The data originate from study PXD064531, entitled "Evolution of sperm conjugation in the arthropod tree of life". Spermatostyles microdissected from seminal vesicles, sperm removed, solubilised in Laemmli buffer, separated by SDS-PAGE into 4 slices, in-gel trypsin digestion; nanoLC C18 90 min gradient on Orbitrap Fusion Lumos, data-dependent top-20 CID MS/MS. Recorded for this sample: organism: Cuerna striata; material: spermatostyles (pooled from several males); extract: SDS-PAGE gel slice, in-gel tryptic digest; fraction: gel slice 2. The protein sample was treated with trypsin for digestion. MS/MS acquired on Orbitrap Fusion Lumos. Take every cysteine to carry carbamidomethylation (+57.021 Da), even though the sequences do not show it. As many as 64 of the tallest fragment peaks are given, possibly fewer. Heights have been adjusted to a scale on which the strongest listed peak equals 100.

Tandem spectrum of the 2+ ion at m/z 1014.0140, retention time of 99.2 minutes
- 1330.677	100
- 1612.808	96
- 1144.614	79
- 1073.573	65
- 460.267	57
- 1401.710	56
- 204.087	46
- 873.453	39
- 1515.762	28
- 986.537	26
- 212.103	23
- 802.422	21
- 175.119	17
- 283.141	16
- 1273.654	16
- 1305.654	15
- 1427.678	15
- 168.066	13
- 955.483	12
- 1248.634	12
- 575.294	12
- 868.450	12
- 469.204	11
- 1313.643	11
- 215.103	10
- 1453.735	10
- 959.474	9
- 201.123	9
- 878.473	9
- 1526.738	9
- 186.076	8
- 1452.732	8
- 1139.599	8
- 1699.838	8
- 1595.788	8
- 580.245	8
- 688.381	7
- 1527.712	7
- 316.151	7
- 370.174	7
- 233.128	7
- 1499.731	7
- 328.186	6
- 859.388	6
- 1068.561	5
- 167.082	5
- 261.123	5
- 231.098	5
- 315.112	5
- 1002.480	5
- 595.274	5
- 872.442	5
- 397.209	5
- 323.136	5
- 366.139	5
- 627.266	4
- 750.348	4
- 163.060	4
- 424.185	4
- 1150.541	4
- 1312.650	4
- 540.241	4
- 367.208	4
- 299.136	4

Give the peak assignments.
y12 = 1330.677, y15 = 1612.808, y10 = 1144.614, y9 = 1073.573, y3 = 460.267, y13 = 1401.710, y7 = 873.453, y14 = 1515.762, y8 = 986.537, int PN = 212.103, y6 = 802.422, y1 = 175.119, int PNA = 283.141, y11 = 1273.654, y18-18(2+) = 955.483, y4 = 575.294, int PNAGE = 469.204, y12-17 = 1313.643, b2 = 215.103, b15 13C = 1453.735, int IS = 201.123, b15 = 1452.732, y16 = 1699.838, y15-17 = 1595.788, y5 = 688.381, int DIS = 316.151, int SPNA = 370.174, b3 = 328.186, b4-18 = 397.209, int PNAGEA = 540.241, int SPN = 299.136

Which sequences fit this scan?
* VDISPNAGEASLANLDWVR	very strong, 99%

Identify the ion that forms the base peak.
m/z 1330.677 is identified as y12, representing the last 12 residues (GEASLANLDWVR), charge 1+.

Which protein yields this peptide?
succinate dehydrogenase (g.20517, A0A1B6EZ12, Cuerna arida), residues 142 to 160.

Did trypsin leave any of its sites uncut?
There are none.

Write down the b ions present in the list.
b2, b3 and b15.